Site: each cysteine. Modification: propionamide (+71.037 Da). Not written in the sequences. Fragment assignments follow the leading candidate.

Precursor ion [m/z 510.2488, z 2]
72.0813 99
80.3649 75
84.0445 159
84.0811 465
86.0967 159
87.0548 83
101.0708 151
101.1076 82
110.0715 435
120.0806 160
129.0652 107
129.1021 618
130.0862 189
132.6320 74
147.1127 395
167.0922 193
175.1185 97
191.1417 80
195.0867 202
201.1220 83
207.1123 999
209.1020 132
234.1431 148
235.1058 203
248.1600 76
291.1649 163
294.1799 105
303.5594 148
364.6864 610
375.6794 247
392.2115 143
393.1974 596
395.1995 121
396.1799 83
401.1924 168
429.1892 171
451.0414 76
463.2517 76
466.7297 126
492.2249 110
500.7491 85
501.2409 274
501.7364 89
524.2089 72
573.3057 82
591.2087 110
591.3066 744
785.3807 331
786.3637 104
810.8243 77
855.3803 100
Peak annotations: 84.0811 (imm K-NH3), 101.0708 (int GA-CO), 101.1076 (imm K), 110.0715 (imm H), 120.0806 (imm F), 129.0652 (int GA), 129.1021 (y1-H2O+), 130.0862 (y1-NH3+), 147.1127 (y1+), 167.0922 (int GH-CO), 195.0867 (int GH), 207.1123 (a2+), 234.1431 (y2+), 235.1058 (b2+), 291.1649 (y3+), 364.6864 (y8++), 392.2115 (y4+), 393.1974 (y9++), 401.1924 (a4+), 429.1892 (b4+), 463.2517 (y5+), 466.7297 (y10++), 501.2409 (precursor-H2O++), 501.7364 (precursor-NH3++), 573.3057 (y7-H2O+), 591.3066 (y7+), 785.3807 (y9+), 855.3803 (b10-H2O+)
Assignment: SFGHGAATGSK (prob. 0.99)
Modified residues: none
Calculated monoisotopic mass: 1018.4832 Da
From protein: Receptor for retinol uptake STRA6 (STRA6, Q0V8E7)
Protein's organism: Bos taurus
Neutral mass: 1018.483 Da
Order taken from the database: G5-A6

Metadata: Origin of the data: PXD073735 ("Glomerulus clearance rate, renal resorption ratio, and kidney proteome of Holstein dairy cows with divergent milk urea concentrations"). Sample: Bos taurus. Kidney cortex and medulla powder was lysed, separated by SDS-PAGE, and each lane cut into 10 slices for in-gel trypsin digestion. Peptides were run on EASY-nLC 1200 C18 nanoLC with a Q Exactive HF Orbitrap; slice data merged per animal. Enzyme used for proteolysis: trypsin. The instrument was Q Exactive HF.